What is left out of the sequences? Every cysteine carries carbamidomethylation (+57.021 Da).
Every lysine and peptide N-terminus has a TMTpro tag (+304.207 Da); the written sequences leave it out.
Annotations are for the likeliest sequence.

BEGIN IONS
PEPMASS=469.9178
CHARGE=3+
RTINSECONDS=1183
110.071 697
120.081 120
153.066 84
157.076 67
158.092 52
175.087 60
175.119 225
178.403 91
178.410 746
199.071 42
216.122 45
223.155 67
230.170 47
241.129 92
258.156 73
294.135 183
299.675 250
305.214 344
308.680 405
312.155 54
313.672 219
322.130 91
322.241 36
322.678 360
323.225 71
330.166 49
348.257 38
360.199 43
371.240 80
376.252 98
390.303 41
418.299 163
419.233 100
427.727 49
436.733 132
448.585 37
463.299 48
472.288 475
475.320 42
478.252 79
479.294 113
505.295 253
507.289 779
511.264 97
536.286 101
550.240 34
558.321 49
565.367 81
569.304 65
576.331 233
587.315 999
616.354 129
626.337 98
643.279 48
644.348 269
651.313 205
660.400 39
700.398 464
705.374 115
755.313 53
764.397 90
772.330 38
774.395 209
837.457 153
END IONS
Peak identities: 175.119 is y1+ | 536.286 is y4+ | 651.313 is y5+ | 764.397 is y6+ | 507.289 is b1+ | 644.348 is b2+ | 322.678 is b2++ | 436.733 is b4++ | 158.092 is y1-NH3+ | 258.156 is y2-CH4SO+ | 153.066 is y2-NH3++ | 371.240 is y3-CH4SO+ | 472.288 is y4-CH4SO+ | 587.315 is y5-CH4SO+ | 700.398 is y6-CH4SO+ | 837.457 is y7-CH4SO+ | 626.337 is b2-H2O+ | 313.672 is b2-H2O++ | 427.727 is b4-H2O++ | 478.252 is b5-H2O++ | 479.294 is a1+ | 616.354 is a2+ | 448.585 is p-CH4SO+++ | 312.155 is int(IDT-H2O) | 330.166 is int(IDT) | 110.071 is Imm-H | 305.214 is tag ion
Proposed peptide: W(+15.99)HIDTIM(+15.99)R
Estimated probability: 0.90
Modifications: oxidation on W1 and oxidation on M7
Molecular formula: C56[13C]7H99N15[15N]2O17S
Calculated monoisotopic mass: 1406.7301 Da
Precursor mass error: +1.0 ppm
Bonds covered: 5 of 7
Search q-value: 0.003
Observed mass: 1406.732 Da

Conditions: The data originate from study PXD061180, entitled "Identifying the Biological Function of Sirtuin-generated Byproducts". Sample species: Homo sapiens. Experimental condition: strain: HCT116; material: cell lysate; extract: soluble fraction after 48-58 °C heat gradient; multiplexed treatments: water control, O-acetyl-ADP-ribose, ADP-ribose, nicotinamide, NAD, AMP (1 mM each). Protein cleavage by trypsin. Spectra were recorded on Orbitrap Fusion Lumos using HCD fragmentation.